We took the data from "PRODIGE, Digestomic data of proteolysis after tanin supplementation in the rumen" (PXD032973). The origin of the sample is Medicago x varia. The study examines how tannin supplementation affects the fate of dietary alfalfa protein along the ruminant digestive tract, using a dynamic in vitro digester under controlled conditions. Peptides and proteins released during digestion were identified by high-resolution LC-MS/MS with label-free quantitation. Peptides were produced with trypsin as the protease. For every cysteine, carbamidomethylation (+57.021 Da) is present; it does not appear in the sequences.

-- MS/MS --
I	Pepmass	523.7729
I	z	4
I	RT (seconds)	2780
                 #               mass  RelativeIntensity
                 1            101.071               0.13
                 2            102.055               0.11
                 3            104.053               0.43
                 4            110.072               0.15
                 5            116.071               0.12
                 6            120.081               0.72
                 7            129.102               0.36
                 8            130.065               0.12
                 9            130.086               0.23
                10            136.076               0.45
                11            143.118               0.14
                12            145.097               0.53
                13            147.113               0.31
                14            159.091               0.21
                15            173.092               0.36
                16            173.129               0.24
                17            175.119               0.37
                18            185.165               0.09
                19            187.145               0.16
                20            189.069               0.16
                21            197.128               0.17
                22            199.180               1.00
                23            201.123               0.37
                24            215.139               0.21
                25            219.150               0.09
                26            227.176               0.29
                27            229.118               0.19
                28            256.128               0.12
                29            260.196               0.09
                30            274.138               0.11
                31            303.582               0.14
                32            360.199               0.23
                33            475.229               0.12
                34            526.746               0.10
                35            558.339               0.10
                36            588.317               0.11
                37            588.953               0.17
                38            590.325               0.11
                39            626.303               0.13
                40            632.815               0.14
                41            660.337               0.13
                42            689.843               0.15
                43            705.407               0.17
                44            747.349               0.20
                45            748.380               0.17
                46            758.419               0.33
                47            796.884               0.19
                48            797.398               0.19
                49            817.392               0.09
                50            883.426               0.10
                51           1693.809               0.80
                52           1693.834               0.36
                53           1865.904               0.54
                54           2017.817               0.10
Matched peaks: -
Plausible peptides: no reliable match